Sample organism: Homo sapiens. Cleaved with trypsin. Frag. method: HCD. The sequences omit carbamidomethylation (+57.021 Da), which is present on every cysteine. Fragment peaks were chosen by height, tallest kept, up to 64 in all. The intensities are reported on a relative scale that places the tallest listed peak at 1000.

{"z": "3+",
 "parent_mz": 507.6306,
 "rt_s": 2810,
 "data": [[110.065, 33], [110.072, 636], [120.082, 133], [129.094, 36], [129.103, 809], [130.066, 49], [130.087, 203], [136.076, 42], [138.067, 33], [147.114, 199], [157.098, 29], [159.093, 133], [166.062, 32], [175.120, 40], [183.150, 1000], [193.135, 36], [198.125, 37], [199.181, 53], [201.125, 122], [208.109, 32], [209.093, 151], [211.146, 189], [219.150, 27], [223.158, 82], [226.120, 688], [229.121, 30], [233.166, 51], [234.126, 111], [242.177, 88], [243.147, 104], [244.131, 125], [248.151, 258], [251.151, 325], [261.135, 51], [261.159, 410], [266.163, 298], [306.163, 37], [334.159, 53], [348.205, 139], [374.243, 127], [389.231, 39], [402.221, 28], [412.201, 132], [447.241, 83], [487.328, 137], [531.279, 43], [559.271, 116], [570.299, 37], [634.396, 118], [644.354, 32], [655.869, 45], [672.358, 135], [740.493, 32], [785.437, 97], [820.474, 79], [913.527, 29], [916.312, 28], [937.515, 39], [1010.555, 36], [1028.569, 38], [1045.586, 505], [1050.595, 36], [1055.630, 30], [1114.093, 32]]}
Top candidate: PLHKPQWFLINK
Chance of being right: 0.99
Elemental formula: C75H113N19O15
Calculated mass: 1519.8664 Da
Intensity explained: 81%
Bonds covered: 9 of 11
From protein: Cell cycle checkpoint protein RAD17 (RAD17, O75943)
Location: 523-534
Precursor neutral mass: 1519.870 Da
Stretches of unproven order: P1-L2, P5-Q6
Peak assignments: [(183.150, "a2"), (129.103, "y1-H2O"), (226.120, "internal-PQ"), (110.072, "H immonium"), (1045.586, "y8"), (261.159, "y2"), (251.151, "internal-LH"), (266.163, "internal-HK"), (130.087, "y1-NH3"), (147.114, "y1"), (211.146, "b2"), (348.205, "b3"), (487.328, "y4"), (672.358, "internal-PQWFL"), (159.093, "W immonium"), (120.082, "F immonium"), (412.201, "internal-PQW"), (374.243, "y3"), (244.131, "y2-NH3"), (634.396, "y5"), (559.271, "internal-PQWF"), (243.147, "y2-H2O"), (785.437, "internal-PQWFLI"), (447.241, "internal-WFL"), (223.158, "internal-LH-CO"), (820.474, "y6"), (334.159, "internal-WF"), (655.869, "y10++"), (1028.569, "y8-NH3"), (306.163, "internal-WF-CO"), (198.125, "internal-PQ-CO"), (193.135, "b2-H2O"), (402.221, "y6-NH3++")]